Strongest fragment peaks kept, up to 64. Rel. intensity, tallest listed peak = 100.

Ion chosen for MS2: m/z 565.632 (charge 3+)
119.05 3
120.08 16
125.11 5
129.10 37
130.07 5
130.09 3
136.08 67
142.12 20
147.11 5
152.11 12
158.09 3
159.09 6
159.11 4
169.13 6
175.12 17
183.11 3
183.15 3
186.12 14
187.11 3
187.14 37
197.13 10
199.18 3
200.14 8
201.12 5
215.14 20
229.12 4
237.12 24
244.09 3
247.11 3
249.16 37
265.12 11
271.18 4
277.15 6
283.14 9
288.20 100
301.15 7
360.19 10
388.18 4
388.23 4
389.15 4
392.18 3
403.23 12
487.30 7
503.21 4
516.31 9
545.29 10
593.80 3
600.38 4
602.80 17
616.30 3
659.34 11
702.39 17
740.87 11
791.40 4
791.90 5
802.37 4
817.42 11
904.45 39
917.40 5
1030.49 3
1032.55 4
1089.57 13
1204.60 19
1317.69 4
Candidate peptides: {"LTYIDGKSDWIDLR": 0.99}
Modifications: none | Formula: C77H119N19O24 | Intensity explained: 76% | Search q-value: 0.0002 | Stretches of unproven order: none
Peak assignments:
* 136.08 = immonium Y
* 158.09 = y1-NH3
* 159.09 = immonium W
* 175.12 = y1
* 186.12 = GK internal
* 187.14 = a2
* 197.13 = b2-H2O
* 201.12 = ID-CO internal
* 215.14 = b2
* 229.12 = ID internal
* 237.12 = TY-CO internal
* 247.11 = TY-H2O internal
* 249.16 = YI-CO internal
* 265.12 = TY internal
* 271.18 = y2-NH3
* 277.15 = YI internal
* 288.20 = y2
* 301.15 = DGK internal
* 360.19 = b3-H2O
* 388.18 = DGKS internal
* 389.15 = SDW internal
* 392.18 = YID internal
* 403.23 = y3
* 516.31 = y4
* 545.29 = y9^2+
* 593.80 = y10-H2O^2+
* 602.80 = y10^2+
* 659.34 = y11^2+
* 702.39 = y5
* 740.87 = y12^2+
* 791.40 = y13^2+
* 791.90 = y13^2+ isotope
* 817.42 = y6
* 904.45 = y7
* 1032.55 = y8
* 1089.57 = y9
* 1204.60 = y10
* 1317.69 = y11

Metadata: Sample origin: Roseburia intestinalis L1-82. The sample: strain: L1-82; genome: PRJNA30005; medium: YCFA with 0.5% acetylated galactoglucomannan; time: mid-exponential phase. Proteolysis: trypsin. Fragmentation was carried out by HCD, with Q Exactive as the instrument.